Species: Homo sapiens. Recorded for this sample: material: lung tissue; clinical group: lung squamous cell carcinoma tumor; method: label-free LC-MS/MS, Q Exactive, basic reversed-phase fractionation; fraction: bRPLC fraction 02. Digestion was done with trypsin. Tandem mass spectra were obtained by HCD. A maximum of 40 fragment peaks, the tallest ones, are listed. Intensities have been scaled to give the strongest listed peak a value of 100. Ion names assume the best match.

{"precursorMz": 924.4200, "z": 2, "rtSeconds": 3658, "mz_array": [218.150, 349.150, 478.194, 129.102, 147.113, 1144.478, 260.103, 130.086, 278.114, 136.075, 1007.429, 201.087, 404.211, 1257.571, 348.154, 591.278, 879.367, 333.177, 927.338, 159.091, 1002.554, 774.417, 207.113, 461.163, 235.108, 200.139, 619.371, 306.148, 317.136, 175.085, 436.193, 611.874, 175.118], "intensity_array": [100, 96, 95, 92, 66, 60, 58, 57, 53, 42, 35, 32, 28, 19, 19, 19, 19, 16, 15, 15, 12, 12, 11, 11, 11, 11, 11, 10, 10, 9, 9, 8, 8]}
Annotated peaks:
- y1 +K, 147.113
- y2 +A, 218.150
- y3 +D, 333.177
- y4 +A, 404.211
- y7 +C(cam)WE, 879.367
- y8 +Q, 1007.429
- y9 +H, 1144.478
- y10 +L, 1257.571
- b2 +(carb)-SF, 278.114
- b3 +A, 349.150
- b4 +E, 478.194
- b5 +L, 591.278
- y1-H2O, 129.102
- y1-NH3, 130.086
- y2-H2O, 200.139
- b2-H2O, 260.103
- internal AE, 201.087
- internal FAE, 348.154
- immonium W, 159.091
Ranked matches:
* (carb)-SFAELLHQC(cam)WEADAK, probability 99%
Formula: C81H118N22O26S
Precursor error: -2.9 ppm
Species: Homo sapiens
Measured neutral mass: 1846.825 Da
Order not fixed by the main ion series: S1-F2, C9-E11